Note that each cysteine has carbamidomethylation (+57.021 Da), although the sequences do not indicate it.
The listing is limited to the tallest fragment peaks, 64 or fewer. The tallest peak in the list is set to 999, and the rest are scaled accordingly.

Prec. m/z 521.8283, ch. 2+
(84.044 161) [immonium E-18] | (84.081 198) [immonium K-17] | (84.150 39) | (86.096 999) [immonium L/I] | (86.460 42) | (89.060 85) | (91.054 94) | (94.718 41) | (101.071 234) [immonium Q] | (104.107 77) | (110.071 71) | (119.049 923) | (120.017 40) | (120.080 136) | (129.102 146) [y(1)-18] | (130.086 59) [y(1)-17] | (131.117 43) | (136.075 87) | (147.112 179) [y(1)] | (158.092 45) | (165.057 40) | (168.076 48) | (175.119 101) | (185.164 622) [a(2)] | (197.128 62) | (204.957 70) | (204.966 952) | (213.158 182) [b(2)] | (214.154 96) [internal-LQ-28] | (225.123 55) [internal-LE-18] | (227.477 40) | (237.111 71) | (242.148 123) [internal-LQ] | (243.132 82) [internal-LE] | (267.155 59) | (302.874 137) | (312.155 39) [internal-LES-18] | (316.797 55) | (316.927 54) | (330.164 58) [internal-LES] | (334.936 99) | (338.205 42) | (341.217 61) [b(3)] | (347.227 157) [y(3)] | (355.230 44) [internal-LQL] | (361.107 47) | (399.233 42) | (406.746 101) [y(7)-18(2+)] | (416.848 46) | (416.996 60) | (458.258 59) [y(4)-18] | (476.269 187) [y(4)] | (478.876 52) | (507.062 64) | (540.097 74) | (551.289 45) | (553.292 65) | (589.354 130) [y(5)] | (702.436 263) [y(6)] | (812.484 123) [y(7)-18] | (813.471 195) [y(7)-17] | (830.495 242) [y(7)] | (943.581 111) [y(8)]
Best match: VLQLLESLK (0.99)
Theoretical neutral mass: 1041.6434 Da
Precursor mass error: -1.3 ppm
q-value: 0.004
Observed mass: 1041.642 Da
Residues the ladder does not order: S7-L8

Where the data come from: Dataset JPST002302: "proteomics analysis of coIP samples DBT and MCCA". Organism(s): Mus musculus. Conditions of this sample: genotype: wild type; treatment: anti-DBT antibody pull-down. The enzyme used for digestion was trypsin. Spectra were recorded on Q Exactive using HCD fragmentation.